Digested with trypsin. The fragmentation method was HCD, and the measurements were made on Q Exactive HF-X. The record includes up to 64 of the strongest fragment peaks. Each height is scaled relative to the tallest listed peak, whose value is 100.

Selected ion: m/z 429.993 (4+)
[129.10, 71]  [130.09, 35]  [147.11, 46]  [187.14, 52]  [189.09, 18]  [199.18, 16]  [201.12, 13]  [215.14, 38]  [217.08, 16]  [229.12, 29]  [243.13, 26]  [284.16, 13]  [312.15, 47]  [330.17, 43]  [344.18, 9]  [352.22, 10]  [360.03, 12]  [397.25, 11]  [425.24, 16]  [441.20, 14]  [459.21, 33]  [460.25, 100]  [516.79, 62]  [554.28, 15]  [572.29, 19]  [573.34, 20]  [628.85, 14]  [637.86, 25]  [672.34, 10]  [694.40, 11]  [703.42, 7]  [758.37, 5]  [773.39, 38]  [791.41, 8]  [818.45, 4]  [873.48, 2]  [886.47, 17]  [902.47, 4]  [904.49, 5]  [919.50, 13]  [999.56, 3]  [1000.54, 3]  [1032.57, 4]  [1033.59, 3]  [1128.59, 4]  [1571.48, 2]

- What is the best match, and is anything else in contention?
  IDTIEIITDRQSGKK
P(correct): 99%

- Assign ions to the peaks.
  147.11 [y1] | 703.42 [y6] | 352.22 [y6 2+] | 818.45 [y7] | 919.50 [y8] | 460.25 [y8 2+] | 1032.57 [y9] | 516.79 [y9 2+] | 573.34 [y10 2+] | 637.86 [y11 2+] | 694.40 [y12 2+] | 229.12 [b2] | 330.17 [b3] | 572.29 [b5] | 129.10 [y1-H2O] | 130.09 [y1-NH3] | 902.47 [y8-NH3] | 628.85 [y11-H2O 2+] | 312.15 [b3-H2O] | 425.24 [b4-H2O] | 554.28 [b5-H2O] | 201.12 [a2] | 187.14 [TI-CO internal] | 189.09 [DT-CO internal] | 215.14 [TI internal] | 217.08 [DT internal] | 243.13 [IE internal] | 344.18 [TIE internal] | 459.21 [DTIE internal]

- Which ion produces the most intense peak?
  For m/z 460.25, the assignment is y8 2+: the last 8 residues (TDRQSGKK), charge 2+.